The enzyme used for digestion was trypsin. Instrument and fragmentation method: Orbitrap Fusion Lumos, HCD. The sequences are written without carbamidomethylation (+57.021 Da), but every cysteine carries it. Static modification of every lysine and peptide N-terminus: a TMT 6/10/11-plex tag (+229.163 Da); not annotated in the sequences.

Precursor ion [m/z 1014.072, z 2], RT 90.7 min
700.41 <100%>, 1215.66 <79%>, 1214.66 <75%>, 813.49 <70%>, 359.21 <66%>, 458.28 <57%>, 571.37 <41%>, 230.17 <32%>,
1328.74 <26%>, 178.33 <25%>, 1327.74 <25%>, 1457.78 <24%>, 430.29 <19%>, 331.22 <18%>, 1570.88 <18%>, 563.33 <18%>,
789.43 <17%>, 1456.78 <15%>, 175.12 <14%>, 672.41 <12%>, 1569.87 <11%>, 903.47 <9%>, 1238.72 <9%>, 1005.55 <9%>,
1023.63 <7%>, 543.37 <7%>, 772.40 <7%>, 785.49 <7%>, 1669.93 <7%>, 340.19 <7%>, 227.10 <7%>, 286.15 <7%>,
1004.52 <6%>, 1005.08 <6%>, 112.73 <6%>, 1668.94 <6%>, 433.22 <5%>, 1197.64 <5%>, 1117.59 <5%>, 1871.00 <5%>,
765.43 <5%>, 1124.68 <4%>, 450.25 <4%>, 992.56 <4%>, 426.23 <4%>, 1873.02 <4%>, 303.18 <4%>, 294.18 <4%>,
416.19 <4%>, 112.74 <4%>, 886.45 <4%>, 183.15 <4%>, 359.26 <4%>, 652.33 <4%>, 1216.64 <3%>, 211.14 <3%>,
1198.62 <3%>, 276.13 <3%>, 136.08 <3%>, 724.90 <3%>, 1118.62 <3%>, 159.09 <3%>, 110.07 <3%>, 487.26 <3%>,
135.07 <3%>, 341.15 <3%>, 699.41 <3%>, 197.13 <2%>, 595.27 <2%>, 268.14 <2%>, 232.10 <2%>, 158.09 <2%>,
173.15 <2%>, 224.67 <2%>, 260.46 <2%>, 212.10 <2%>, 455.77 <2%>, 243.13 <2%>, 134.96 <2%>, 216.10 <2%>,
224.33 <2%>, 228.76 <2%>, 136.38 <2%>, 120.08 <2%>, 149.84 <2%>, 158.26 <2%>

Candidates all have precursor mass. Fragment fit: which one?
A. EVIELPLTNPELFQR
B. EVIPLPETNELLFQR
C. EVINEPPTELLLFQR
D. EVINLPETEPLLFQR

EVIELPLTNPELFQR (A). Count of matched b and y ions: 20 for A, 10 for B, 10 for C and 10 for D.

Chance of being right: 99%
Explained peaks: 120.08 (imm. F); 158.09 (y_1-NH3); 175.12 (y_1); 183.15 (int. LP-CO); 211.14 (int. LP); 212.10 (int. NP); 216.10 (int. TN); 227.10 (int. PE); 230.17 (intact tag); 243.13 (int. IE); 276.13 (int. FQ); 286.15 (y_2-NH3); 303.18 (y_2); 331.22 (a_1); 340.19 (int. ELP); 341.15 (int. NPE); 359.21 (b_1); 426.23 (int. PLTN); 430.29 (a_2); 433.22 (y_3-NH3); 450.25 (y_3); 458.28 (b_2); 487.26 (int. PELF); 543.37 (a_3); 563.33 (y_4); 571.37 (b_3); 652.33 (int. PLTNPE); 672.41 (a_4); 700.41 (b_4); 772.40 (y_6-NH3); 785.49 (a_5); 789.43 (y_6); 813.49 (b_5); 886.45 (y_7-NH3); 903.47 (y_7); 1004.52 (y_8); 1005.08 (precursor-H2O^2+); 1023.63 (b_7); 1124.68 (b_8); 1197.64 (y_10-NH3); 1214.66 (y_10); 1215.66 (y_10 isotope); 1238.72 (b_9); 1327.74 (y_11); 1328.74 (y_11 isotope); 1456.78 (y_12); 1457.78 (y_12 isotope); 1569.87 (y_13); 1570.88 (y_13 isotope); 1668.94 (y_14)